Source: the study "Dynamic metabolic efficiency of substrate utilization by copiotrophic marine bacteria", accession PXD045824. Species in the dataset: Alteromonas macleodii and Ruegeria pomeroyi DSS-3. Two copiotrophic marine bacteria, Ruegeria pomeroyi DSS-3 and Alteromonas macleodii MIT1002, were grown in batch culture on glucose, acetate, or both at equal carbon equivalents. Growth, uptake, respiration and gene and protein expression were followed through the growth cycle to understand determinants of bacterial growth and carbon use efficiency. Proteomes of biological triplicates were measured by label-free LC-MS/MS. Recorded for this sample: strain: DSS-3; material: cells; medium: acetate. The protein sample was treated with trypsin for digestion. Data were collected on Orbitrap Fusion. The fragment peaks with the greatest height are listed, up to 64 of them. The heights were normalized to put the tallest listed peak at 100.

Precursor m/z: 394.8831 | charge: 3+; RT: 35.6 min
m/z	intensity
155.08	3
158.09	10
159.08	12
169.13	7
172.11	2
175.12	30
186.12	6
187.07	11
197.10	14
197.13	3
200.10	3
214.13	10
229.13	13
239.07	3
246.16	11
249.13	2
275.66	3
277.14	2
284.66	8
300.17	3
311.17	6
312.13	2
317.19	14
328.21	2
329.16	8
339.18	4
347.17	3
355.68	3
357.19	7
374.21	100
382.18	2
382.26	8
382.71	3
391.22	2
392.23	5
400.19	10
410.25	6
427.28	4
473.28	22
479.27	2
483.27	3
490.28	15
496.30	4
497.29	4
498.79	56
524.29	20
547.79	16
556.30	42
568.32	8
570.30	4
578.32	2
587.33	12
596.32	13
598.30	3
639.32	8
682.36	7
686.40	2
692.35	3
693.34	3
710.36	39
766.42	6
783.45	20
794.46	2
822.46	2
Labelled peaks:
y(4)	374.21
y(10) 2+	498.79
y(11) 2+	556.30
b(7)	710.36
y(1)	175.12
y(5)	473.28
y(8)	783.45
y(11)-NH3 2+	547.79
y(10)-NH3 2+	490.28
y(3)	317.19
b(6)	596.32
y(2)-NH3	229.13
y(6)	587.33
a(2)	159.08
b(2)	187.07
y(2)	246.16
int. GR	214.13
y(1)-NH3	158.09
b(4)	400.19
int. DGR	329.16
a(6)	568.32
int. PV-CO	169.13
y(4)-NH3	357.19
a(7)	682.36
int. GRPV	410.25
y(8)-NH3	766.42
int. PVN	311.17
y(8) 2+	392.23
y(6)-NH3	570.30
b(7) 2+	355.68
int. PV	197.13
y(3)-NH3	300.17
int. GAA	200.10
b(7)-H2O	692.35
b(7)-NH3 2+	347.17
y(7)	686.40
b(5) 2+	249.13
b(4)-H2O	382.18
Sequence: ADGRPVNVGAAR - confident, 99%
Modified residues: none
Chemical formula: C48H83N19O16
Calculated monoisotopic mass: 1181.6265 Da
Explained intensity: 82%
Organism: Ruegeria pomeroyi
Residues the ladder does not order: G3-R4